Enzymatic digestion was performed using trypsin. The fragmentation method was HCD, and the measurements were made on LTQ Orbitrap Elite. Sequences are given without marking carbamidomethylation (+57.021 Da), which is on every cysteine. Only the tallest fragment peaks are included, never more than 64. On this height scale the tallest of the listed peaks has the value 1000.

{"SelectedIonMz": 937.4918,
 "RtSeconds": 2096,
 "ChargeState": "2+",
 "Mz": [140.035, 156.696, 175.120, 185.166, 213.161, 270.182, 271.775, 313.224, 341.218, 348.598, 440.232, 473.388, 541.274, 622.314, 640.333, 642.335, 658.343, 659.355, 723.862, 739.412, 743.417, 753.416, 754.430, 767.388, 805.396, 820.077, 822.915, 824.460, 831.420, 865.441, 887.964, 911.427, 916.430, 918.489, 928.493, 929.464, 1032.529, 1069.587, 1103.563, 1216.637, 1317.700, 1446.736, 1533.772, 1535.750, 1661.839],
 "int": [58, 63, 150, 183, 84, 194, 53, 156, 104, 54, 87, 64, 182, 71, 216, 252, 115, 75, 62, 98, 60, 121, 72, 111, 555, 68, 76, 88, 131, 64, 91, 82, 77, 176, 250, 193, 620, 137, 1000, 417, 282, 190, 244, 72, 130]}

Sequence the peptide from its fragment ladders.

The 2+ precursor ion, m/z 937.4918, has neutral mass 1872.969 Da.

y series, read from the C-terminus, starting from water plus a proton (19.018):
y1 175.120: +156.102 = R
y3 440.232: +265.112 = a mass that would fit H + Q
y5 642.335: +202.103 = perhaps T + T
y6 805.396: +163.061 = Y
y7 918.489: +113.093 = L/I
y8 1032.529: +114.040 = N
y9 1103.563: +71.034 = A
y10 1216.637: +113.074 = L/I
y11 1317.700: +101.063 = T
y12 1446.736: +129.036 = E
y13 1533.772: +87.036 = S
y(n) 1661.839: +128.067 = a mass that would fit Q, or A + G
Delta (MH+ - last y): 212.14 = a mass that would fit L/I + V

b series (read from the N-terminus; start 1.007, a proton):
b2 213.161: +212.154 = a mass that would fit L/I + V
b3 270.182: +57.021 = G
b4 341.218: +71.036 = A
b(n) 658.343: +317.125 = a mass that would fit M + W
b(n) 1069.587: +411.244 = an unread stretch

From these steps alone: [212.154]GASETLANLY[202.103][265.112]R. L is written for L/I.

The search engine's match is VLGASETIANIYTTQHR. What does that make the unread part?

212.154 = VL (calculated 212.152)
202.103 = TT (calculated 202.095)
265.112 = QH (calculated 265.117)
The peptide's calculated mass is 1872.969 Da.

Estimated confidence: almost certain
Peak assignments: 1103.563: y9; 1032.529: y8; 805.396: y6; 1216.637: y10; 1317.700: y11; 642.335: y5; 928.493: p-H2O++; 1533.772: y13; 640.333: b7-H2O; 270.182: b3; 1446.736: y12; 185.166: a2; 918.489: y7; 313.224: a4; 175.120: y1; 1069.587: b11; 831.420: y15++; 1661.839: y15; 753.416: b8-H2O; 658.343: b7; 767.388: y13++; 341.218: b4; 887.964: y16++; 824.460: b9-H2O; 440.232: y3; 213.161: b2; 822.915: y15-NH3++; 659.355: y11++; 723.862: y12++